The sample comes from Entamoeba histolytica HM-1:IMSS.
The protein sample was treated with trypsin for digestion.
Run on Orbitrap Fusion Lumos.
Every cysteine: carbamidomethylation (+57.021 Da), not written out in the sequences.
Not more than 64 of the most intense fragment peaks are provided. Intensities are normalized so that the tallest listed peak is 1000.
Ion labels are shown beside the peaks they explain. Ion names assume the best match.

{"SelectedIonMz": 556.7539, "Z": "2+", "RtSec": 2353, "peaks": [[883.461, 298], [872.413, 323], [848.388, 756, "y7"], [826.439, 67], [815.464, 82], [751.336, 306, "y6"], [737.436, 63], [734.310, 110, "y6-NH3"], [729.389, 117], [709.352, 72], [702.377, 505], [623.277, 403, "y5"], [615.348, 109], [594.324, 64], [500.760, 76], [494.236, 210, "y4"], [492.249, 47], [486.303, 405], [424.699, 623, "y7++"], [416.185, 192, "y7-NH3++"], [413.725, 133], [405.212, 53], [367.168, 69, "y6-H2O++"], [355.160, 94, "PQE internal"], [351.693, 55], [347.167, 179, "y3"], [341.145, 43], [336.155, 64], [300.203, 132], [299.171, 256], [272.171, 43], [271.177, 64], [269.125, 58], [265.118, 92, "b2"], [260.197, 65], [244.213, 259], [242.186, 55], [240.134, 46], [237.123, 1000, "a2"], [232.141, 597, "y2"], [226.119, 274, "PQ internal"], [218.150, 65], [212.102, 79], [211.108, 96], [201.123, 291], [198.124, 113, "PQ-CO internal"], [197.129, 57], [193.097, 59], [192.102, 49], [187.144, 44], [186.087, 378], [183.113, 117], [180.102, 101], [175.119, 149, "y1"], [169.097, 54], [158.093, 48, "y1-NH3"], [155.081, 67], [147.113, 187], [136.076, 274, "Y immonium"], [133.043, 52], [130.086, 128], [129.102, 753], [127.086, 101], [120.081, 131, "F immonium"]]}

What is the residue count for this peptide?
It contains 9 residues.

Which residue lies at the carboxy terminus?
Arginine (R).

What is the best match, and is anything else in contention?
TYPQEFN(+0.98)GR (99%)

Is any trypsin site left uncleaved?
None present.

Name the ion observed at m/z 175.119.
At m/z 175.119: y1, corresponding to the last residue (R), charge 1+.

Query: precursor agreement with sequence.
m/z calculated: 556.7540. Resulting error: -0.2 ppm.

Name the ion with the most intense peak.
At m/z 237.123: a2, corresponding to the first 2 residues (TY), charge 1+, minus CO.